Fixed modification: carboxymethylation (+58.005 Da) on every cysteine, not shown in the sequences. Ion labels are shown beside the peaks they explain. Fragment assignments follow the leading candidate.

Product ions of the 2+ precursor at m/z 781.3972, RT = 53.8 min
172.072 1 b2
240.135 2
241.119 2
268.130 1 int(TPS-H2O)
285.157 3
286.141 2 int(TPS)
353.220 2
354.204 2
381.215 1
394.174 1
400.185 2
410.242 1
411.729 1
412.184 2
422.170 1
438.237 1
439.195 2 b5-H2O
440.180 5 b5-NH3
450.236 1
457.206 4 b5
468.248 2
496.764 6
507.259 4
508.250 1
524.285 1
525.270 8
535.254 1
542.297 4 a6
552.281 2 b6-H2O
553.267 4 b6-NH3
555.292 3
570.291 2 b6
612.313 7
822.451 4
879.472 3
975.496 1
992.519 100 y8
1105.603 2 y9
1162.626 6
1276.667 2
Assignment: NGTPSLFDWLLELG (prob. 60%)
Neutral mass: 1560.780 Da

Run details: Sample organism: Sus scrofa. Conditions of this sample: material: vocal fold; treatment: decellularized. Digestion protease: trypsin. Spectra from Orbitrap Fusion.